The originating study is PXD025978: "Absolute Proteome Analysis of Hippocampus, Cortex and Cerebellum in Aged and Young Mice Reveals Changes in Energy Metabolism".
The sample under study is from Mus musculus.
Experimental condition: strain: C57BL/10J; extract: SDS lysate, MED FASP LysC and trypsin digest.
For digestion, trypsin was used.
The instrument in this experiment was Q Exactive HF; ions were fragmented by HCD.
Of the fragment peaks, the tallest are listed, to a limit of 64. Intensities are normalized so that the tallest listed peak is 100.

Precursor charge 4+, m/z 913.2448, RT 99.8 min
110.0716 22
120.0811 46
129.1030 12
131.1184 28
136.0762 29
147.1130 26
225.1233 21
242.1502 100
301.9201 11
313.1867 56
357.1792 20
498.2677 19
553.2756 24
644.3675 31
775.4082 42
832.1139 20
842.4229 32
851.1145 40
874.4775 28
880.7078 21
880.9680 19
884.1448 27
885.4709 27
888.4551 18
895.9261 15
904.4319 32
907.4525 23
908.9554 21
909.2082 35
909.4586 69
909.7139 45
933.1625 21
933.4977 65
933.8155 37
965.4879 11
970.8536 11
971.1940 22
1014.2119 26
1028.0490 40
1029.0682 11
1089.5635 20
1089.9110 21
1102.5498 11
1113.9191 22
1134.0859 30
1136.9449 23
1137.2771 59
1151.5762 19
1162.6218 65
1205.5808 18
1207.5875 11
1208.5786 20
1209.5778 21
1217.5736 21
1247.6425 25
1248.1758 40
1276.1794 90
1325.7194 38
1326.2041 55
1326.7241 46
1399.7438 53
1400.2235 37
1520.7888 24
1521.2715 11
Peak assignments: 242.1502 = b2 | 1276.1794 = y25++ | 933.4977 = y27+++ isotope | 1162.6218 = y22++ | 1137.2771 = y34+++ isotope | 313.1867 = b3 | 1326.7241 = b14 | 120.0811 = immonium F | 775.4082 = y22+++ | 851.1145 = y25+++ | 1028.0490 = y19++ | 1325.7194 = y26++ | 1134.0859 = y21++ | 874.4775 = y16++ | 884.1448 = y26+++ | 147.1130 = y1 | 1247.6425 = y24++ | 1136.9449 = y34+++ | 971.1940 = y28+++ isotope | 110.0716 = immonium H | 933.1625 = y27+++ | 225.1233 = b2-NH3 | 1089.5635 = y32+++ | 357.1792 = internal GGIE | 832.1139 = y24+++ | 498.2677 = b6 | 129.1030 = y1-H2O | 970.8536 = y28+++
What it could be:
  IQAAGGIELFVGGIGPDGHIAFNEPGSSLVSRTRVK (confidence 0.90)
Modified residues: none
Elemental formula: C162H261N47O49
Theoretical neutral mass: 3648.9376 Da
Precursor error: +3.4 ppm
Matched intensity: 52%
Bonds covered: 14 of 35
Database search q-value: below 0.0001
Protein: Glucosamine-6-phosphate deaminase 1 (Gnpda1, O88958)
Species: Mus musculus
Neutral mass: 3648.950 Da
Residues whose order the peaks leave open: I1-Q2, I7-E8, G13-I14, P16-D17, G18-I20, A21-V35